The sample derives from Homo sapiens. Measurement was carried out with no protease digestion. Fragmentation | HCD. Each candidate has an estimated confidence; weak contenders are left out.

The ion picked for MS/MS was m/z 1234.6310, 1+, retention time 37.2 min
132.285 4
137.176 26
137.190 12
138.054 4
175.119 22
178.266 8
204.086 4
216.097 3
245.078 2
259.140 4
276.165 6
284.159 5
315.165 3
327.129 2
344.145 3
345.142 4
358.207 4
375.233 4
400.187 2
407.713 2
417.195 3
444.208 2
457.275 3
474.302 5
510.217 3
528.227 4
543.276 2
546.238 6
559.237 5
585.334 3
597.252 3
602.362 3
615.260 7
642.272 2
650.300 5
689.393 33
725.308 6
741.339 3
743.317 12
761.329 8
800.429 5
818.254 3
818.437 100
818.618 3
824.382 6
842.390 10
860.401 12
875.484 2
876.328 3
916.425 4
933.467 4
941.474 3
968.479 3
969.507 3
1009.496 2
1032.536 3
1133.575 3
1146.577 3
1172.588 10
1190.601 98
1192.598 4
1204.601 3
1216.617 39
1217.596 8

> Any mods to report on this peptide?
No, none.

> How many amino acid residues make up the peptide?
Residues: 11.

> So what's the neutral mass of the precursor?
The m/z less the proton mass (1.00728), all multiplied by 1, is 1233.624 Da.

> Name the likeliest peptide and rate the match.
1) TTVDESQVVTR 99%

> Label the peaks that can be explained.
{"y1": 175.119, "int. SQ": 216.097, "int. DE": 245.078, "y2": 276.165, "int. SQV": 315.165, "int. ESQ-18": 327.129, "int. VDE": 344.145, "int. ESQ": 345.142, "y3": 375.233, "b4": 417.195, "int. ESQV": 444.208, "y4": 474.302, "b5-18": 528.227, "b5": 546.238, "y5-17": 585.334, "y5": 602.362, "b6-18": 615.260, "y6": 689.393, "b7-18": 743.317, "b7": 761.329, "y7-18": 800.429, "y7": 818.437, "b8-18": 842.390, "b8": 860.401, "y8-17": 916.425, "y8": 933.467, "y9": 1032.536, "y10": 1133.575, "p-18": 1216.617, "p-17": 1217.596}

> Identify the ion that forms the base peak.
m/z 818.437 is due to y7, that is, the last 7 residues (ESQVVTR), charge 1+.